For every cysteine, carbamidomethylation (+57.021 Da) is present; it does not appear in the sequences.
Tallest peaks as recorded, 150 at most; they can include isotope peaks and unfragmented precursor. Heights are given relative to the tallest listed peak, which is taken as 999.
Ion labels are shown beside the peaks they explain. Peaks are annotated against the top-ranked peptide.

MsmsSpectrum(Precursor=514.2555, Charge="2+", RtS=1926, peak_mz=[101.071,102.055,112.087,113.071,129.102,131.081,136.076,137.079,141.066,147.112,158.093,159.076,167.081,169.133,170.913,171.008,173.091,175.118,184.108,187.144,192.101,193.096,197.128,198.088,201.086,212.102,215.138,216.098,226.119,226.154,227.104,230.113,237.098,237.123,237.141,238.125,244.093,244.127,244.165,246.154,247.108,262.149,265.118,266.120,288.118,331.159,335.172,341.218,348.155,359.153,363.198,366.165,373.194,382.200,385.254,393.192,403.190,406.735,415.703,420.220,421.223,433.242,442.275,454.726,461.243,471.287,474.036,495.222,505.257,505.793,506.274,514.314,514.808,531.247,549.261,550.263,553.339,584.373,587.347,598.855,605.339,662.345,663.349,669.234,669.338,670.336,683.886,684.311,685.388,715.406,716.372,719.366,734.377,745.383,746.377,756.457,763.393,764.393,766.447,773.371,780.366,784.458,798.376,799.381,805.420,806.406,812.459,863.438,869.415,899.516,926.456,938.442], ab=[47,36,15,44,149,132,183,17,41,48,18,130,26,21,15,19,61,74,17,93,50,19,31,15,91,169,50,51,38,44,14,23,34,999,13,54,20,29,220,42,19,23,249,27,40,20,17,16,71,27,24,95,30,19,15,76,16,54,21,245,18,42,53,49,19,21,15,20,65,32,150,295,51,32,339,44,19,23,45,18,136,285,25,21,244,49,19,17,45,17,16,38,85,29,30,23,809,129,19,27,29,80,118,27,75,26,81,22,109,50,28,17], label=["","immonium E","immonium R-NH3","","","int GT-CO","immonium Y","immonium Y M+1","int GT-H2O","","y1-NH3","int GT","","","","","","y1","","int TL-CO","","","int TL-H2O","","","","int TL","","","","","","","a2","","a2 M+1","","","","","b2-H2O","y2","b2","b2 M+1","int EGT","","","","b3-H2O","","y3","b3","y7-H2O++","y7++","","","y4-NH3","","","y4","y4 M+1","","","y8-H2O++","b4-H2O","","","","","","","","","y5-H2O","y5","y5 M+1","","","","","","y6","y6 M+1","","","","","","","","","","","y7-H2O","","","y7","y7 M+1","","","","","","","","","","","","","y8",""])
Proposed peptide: TYTLEGTSR (confidence 99%)
PTMs: none
Error: -1.7 ppm
Share of listed intensity explained: 54%
Bonds covered: 8 of 8
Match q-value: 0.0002
Residues the ladder does not order: none
Likely interfering peptide: KDTVIGAVPK [z=2] - 147.112 y1 | 244.127 b2 | 244.165 y2 | 584.373 y6 | 685.388 b7 | 784.458 b8 | 899.516 y9

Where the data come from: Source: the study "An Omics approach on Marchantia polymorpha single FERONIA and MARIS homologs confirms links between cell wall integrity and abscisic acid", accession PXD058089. The sample was taken from Marchantia polymorpha. Recorded for this sample: run type: fraction series; material: thallus with rhizoids; pooled conditions: Tak-1, Tak-2, Mpfer-1, Mpmri-1; extract: strong cation exchange fractionation; fraction: SCX fraction 5. Cleaved with trypsin. Acquired on Q Exactive Plus with HCD.